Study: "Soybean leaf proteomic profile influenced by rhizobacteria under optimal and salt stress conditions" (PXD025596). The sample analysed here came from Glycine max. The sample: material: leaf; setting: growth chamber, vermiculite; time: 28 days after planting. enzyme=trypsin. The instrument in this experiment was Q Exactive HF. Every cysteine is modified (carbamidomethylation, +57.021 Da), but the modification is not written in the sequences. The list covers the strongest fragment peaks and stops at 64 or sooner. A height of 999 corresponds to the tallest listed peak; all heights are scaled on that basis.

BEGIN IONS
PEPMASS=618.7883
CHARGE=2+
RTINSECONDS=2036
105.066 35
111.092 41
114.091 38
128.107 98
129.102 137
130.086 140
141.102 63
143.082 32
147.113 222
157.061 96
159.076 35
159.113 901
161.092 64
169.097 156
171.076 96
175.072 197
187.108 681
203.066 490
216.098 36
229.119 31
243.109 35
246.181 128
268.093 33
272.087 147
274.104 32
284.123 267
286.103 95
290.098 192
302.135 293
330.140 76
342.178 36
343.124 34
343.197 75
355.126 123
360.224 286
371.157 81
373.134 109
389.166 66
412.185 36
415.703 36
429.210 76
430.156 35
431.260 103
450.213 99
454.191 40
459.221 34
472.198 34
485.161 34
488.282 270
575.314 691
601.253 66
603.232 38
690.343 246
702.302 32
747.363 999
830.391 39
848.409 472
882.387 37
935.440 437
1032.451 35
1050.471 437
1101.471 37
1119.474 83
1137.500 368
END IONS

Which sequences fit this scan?
  VSDSTGDSGANVK 0.99

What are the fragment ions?
y1 at 147.113 | y2 at 246.181 | y3 at 360.224 | y4 at 431.260 | y5 at 488.282 | y6 at 575.314 | y7 at 690.343 | y8 at 747.363 | y9 at 848.409 | y10 at 935.440 | y11 at 1050.471 | y12 at 1137.500 | b2 at 187.108 | b3 at 302.135 | b4 at 389.166 | y1-H2O at 129.102 | y1-NH3 at 130.086 | y3-NH3 at 343.197 | y9-H2O++ at 415.703 | y10-H2O++ at 459.221 | y11-H2O at 1032.451 | b2-H2O at 169.097 | b3-H2O at 284.123 | b4-H2O at 371.157 | b5-H2O at 472.198 | a2 at 159.113 | internal TG at 159.076 | internal SD-CO at 175.072 | internal SD at 203.066 | internal SGA at 216.098 | internal GAN at 243.109 | internal SDS-H2O at 272.087 | internal TGD at 274.104 | internal SDS at 290.098 | internal SGAN at 330.140 | internal GANV at 342.178

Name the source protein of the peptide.
V-type proton ATPase subunit G (LOC100306550, C6SZU9), residues 61 to 73 (other genes whose proteins hold it: 1).

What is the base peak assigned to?
Peak m/z 747.363 -> y8: the last 8 residues (GDSGANVK), charge 1+.

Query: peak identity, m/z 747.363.
m/z 747.363: y8, the last 8 residues (GDSGANVK), charge 1+.

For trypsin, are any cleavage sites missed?
Missed sites: 0.